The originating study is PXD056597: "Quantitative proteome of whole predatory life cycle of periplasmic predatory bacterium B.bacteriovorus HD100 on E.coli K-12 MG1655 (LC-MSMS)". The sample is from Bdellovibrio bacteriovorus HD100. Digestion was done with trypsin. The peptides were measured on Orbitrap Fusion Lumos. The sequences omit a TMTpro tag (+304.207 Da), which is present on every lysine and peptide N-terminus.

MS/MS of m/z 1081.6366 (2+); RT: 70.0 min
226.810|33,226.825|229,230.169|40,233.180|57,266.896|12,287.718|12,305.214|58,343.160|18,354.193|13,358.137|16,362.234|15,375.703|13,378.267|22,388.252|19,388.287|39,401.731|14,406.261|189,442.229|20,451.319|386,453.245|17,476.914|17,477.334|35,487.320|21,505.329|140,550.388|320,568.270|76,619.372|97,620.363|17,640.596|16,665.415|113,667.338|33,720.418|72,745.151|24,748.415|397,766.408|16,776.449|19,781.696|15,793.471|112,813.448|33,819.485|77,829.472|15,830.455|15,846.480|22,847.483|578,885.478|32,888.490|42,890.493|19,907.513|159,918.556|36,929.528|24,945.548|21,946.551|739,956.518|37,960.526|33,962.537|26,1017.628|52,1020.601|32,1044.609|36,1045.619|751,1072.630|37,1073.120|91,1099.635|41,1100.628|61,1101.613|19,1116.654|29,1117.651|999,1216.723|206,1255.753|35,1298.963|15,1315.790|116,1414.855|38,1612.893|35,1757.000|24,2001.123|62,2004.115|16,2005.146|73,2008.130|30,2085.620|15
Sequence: TVNEVVVPINQDVK
Certainty: 99%
Mods: only the fixed ones | Chemical formula: C84[13C]14H166N20[15N]4O29 | Precursor mass error: -0.8 ppm | Cleavages seen: 13 of 13 | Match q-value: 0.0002 | Protein match: Cytochrome c oxidase subunit 2 (ctaC, Q6MR15) | Protein positions: 126-139 | Organism: Bdellovibrio bacteriovorus | Observed mass: 2161.259 Da | Residues the ladder does not order: none
Explained peaks: 305.214 -> tag ion, 343.160 -> int VNE, 358.137 -> int NQD, 378.267 -> a1+, 406.261 -> b1+, 442.229 -> int VNEV, 451.319 -> y1+, 453.245 -> int PINQ, 477.334 -> a2+, 487.320 -> b2-H2O+, 505.329 -> b2+, 550.388 -> y2+, 568.270 -> int PINQD, 619.372 -> b3+, 665.415 -> y3+, 667.338 -> int PINQDV, 720.418 -> a4+, 748.415 -> b4+, 776.449 -> y4-NH3+, 793.471 -> y4+, 819.485 -> a5+, 829.472 -> y12++, 830.455 -> b5-NH3+, 847.483 -> b5+, 890.493 -> y5-NH3+, 907.513 -> y5+, 918.556 -> a6+, 929.528 -> b6-NH3+, 946.551 -> b6+, 1017.628 -> a7+, 1020.601 -> y6+, 1045.619 -> b7+, 1072.630 -> precursor-H2O++, 1073.120 -> precursor-NH3++, 1099.635 -> y7-H2O+, 1100.628 -> y7-NH3+, 1117.651 -> y7+, 1216.723 -> y8+, 1255.753 -> b9+, 1315.790 -> y9+, 1414.855 -> y10+, 1612.893 -> b12+, 1757.000 -> y13+